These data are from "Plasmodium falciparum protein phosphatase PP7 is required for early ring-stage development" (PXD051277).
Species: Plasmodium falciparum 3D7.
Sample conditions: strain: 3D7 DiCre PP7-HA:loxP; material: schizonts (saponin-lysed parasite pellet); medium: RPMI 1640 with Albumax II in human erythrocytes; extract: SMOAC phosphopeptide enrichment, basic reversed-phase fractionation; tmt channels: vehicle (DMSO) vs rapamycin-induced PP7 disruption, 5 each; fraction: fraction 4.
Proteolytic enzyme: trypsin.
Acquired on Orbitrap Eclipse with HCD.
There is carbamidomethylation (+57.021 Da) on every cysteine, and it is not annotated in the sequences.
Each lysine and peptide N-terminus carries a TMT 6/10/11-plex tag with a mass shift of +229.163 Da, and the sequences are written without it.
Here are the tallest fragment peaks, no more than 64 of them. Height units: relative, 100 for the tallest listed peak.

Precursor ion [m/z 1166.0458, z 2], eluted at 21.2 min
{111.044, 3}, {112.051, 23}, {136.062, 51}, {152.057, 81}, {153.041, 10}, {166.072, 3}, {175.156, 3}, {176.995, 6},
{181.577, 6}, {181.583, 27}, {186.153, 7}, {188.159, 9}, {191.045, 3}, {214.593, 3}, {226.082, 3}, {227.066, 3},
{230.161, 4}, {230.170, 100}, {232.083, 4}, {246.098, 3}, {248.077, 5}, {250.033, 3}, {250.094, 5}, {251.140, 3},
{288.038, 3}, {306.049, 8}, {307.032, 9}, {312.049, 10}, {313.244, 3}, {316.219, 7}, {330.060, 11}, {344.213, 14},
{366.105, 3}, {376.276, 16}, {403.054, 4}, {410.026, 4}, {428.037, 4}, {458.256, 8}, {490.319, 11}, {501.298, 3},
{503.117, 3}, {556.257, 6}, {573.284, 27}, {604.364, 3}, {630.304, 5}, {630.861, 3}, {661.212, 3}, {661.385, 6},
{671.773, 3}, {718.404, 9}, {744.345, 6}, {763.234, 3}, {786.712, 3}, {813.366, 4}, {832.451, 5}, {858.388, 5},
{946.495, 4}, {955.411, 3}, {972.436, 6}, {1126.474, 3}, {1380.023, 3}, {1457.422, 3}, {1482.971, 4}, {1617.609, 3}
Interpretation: NNDGNNNGNNQNNGGNNK - 99%
Mods: only the fixed ones | Molecular formula: C83[13C]8H145N33[15N]2O37 | Precursor error: +0.9 ppm | Share of listed intensity explained: 40% | Cleavages seen: 14 of 17 | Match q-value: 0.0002 | Species: Plasmodium falciparum | Measured neutral mass: 2330.077 Da | Order not shown by the fragments: G8-Q11
Peak assignments:
m/z 230.17: cleaved tag
m/z 316.22: a(1)
m/z 344.21: b(1)
m/z 376.28: y(1)
m/z 458.26: b(2)
m/z 490.32: y(2)
m/z 556.26: b(3)-NH3
m/z 573.28: b(3)
m/z 604.36: y(3)
m/z 630.30: b(4)
m/z 661.39: y(4)
m/z 718.40: y(5)
m/z 744.35: b(5)
m/z 832.45: y(6)
m/z 858.39: b(6)
m/z 946.50: y(7)
m/z 955.41: b(7)-NH3
m/z 972.44: b(7)
m/z 1126.47: b(9)-NH3